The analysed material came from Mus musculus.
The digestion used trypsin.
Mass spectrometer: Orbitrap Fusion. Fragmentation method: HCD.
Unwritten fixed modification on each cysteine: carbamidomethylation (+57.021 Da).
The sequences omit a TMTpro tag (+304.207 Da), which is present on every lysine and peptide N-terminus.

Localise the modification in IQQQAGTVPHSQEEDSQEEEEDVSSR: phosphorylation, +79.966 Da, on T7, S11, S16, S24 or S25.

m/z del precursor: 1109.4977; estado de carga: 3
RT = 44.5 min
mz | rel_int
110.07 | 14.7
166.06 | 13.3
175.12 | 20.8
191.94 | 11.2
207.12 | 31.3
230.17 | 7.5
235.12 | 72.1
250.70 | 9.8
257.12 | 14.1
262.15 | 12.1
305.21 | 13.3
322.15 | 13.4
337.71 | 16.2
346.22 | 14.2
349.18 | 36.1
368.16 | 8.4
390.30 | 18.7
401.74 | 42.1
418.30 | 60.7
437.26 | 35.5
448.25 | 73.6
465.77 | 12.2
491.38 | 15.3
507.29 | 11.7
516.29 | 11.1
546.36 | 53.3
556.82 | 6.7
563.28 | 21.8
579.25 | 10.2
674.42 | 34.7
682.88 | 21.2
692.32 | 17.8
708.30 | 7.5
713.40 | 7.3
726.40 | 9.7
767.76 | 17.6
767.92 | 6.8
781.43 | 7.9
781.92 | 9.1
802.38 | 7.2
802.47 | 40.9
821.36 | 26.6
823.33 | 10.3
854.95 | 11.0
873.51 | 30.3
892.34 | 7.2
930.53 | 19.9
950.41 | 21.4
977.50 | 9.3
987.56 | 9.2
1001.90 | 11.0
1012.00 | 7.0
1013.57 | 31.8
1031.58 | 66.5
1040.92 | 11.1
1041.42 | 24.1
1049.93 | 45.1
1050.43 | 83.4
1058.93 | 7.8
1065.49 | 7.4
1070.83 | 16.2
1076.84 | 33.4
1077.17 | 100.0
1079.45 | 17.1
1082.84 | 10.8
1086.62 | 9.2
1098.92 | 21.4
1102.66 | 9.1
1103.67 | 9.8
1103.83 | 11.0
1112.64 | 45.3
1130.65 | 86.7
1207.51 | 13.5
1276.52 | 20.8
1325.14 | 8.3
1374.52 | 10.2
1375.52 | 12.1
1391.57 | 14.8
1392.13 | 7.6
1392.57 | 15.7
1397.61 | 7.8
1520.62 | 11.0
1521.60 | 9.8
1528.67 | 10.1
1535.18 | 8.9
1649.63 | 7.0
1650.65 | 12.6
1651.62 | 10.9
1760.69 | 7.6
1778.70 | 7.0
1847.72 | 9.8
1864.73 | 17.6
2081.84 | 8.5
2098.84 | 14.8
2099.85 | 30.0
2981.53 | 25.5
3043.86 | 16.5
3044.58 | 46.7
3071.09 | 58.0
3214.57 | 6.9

Modification at S16 explains b11++ at 726.40 and b13++ at 854.95; modification at S11 does not. The assignment to S16 agrees with y3+ at 349.18, y4+ at 448.25 and y7+ at 821.36, while the assignment to S24 does not. The ion evidence from b7+ at 1031.58, y18++ at 1098.92 and b8+ at 1130.65 matches a modified S16 and not a modification on T7. The site is S16, and the peptide is written IQQQAGTVPHSQEEDS(ph)QEEEEDVSSR.

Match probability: 99%
Assignments:
1077.17: precursor-H3PO4+++ M+1
1130.65: b8+
1050.43: y18-H3PO4++ M+1
448.25: y4+
235.12: int. PH
1031.58: b7+
418.30: b1+
546.36: b2+
1112.64: b8-H2O+
1049.93: y18-H3PO4++
802.47: b4+
349.18: y3+
674.42: b3+
1076.84: precursor-H3PO4+++
1013.57: b7-H2O+
207.12: int. PH-CO
873.51: b5+
2099.85: y18-H3PO4+ M+1
821.36: y7+
563.28: y5+
1098.92: y18++
950.41: y8+
682.88: b10++
175.12: y1+
1276.52: y11-H3PO4+
930.53: b6+
390.30: a1+
692.32: y6+
1864.73: y16-H3PO4+
1079.45: y9+
2098.84: y18-H3PO4+
110.07: imm(H)
257.12: int. QQ
1207.51: y10+
322.15: int. PHS
305.21: cleaved tag
1650.65: y14-H3PO4+ M+1
262.15: y2+
854.95: b13++
1103.83: precursor-NH3+++
579.25: int. PHSQE
1103.67: a8+ M+1
726.40: b11++
1102.66: a8+
781.92: b12-NH3++
781.43: b12-H2O++
708.30: int. PHSQEE
1649.63: y14-H3PO4+